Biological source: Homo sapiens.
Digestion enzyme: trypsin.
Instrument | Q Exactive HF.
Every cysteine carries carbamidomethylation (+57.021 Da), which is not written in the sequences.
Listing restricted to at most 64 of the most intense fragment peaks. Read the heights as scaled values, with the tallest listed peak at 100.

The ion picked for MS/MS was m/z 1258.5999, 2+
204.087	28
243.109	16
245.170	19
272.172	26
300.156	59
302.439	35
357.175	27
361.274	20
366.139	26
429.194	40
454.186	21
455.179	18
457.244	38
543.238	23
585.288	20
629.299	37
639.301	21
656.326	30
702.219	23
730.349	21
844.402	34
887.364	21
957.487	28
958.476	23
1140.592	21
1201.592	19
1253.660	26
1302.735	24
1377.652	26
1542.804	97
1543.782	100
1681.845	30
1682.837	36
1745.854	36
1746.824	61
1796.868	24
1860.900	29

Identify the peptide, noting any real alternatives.
DALENIDPATQM(ox)MILNCIYFK, probability 85%; else DALENIDPATQMM(ox)ILNCIYFK, probability 15%
The site of the modification is ambiguous.

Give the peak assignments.
300.156 is b3 | 357.175 is internal LEN | 429.194 is b4 | 457.244 is y3 | 543.238 is b5 | 639.301 is b6-17 | 656.326 is b6 | 730.349 is y5 | 844.402 is y6 | 957.487 is y7 | 1201.592 is y9 | 1681.845 is y14-64 | 1682.837 is y14-64 M+1 | 1745.854 is y14 | 1796.868 is y15-64 | 1860.900 is y15

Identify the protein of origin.
Heparin cofactor 2 (SERPIND1, P05546), residues 276 to 296.

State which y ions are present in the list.
y3, y5, y6, y7, y9, y14 and y15.

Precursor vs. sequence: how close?
theoretical_mz=1258.5971; error=+2.2 ppm.